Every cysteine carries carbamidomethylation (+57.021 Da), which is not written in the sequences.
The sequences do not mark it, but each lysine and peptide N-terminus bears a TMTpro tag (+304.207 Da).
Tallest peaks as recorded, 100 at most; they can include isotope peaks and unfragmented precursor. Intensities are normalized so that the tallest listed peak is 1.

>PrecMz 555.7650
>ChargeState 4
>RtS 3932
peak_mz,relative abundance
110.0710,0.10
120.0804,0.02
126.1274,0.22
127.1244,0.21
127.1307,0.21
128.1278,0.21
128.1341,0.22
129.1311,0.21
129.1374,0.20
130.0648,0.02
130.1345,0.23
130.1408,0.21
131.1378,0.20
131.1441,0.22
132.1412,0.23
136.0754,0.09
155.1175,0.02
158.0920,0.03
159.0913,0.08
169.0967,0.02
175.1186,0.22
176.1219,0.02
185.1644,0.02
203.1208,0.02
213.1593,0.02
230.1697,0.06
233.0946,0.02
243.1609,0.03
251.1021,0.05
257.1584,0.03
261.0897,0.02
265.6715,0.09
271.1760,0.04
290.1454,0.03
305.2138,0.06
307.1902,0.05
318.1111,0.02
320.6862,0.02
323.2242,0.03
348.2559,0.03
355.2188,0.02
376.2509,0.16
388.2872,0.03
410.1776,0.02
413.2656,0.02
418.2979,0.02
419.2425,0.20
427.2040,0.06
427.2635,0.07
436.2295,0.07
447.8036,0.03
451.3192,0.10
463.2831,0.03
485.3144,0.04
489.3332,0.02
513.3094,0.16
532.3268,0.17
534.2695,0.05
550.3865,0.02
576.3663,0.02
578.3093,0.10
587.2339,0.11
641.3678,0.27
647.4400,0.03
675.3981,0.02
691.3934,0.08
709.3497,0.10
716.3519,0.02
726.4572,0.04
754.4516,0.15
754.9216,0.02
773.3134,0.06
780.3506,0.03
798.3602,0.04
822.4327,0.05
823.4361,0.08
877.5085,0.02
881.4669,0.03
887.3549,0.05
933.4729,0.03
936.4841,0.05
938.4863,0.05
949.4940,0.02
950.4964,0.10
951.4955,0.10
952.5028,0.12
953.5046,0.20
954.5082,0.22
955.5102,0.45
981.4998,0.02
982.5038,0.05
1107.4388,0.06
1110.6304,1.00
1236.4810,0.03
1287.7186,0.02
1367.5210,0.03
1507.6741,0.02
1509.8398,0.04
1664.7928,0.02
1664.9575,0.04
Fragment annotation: y1 175.1186 | y2 290.1454 | y3 427.2040 | y4 587.2339 | y5 773.3134 | y6 887.3549 | y8 1107.4388 | y9 1236.4810 | y10 1367.5210 | b1 376.2509 | b2 513.3094 | b2^2 257.1584 | b3 641.3678 | b4 754.4516 | b5^2 427.2635 | y1-NH3 158.0920 | y3-NH3 410.1776 | a1 348.2559 | a2 485.3144 | a4 726.4572 | internal MEG 318.1111 | immonium H 110.0710 | immonium Y 136.0754 | immonium W 159.0913 | cleaved tag 305.2138 | tag reporter 126.1274 | tag reporter 127.1244 | tag reporter 127.1307 | tag reporter 128.1278 | tag reporter 128.1341 | tag reporter 129.1311 | tag reporter 129.1374 | tag reporter 130.1345 | tag reporter 130.1408 | tag reporter 131.1378 | tag reporter 131.1441 | tag reporter 132.1412 | y1 13C 176.1219
Best match: AHQLVMEGYNWCHDR
Posterior probability: 0.99
Mods: only the fixed ones
Chemical formula: C90[13C]7H143N27[15N]2O27S2
Calculated monoisotopic mass: 2219.0325 Da
Backbone bonds with an ion: 13 of 14
Observed mass: 2219.031 Da
Order not shown by the fragments: G8-Y9

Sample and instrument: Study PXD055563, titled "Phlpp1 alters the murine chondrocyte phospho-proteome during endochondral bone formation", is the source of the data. Sample species: Mus musculus. Cleavage enzyme: trypsin. Spectrometer: Orbitrap Fusion Lumos.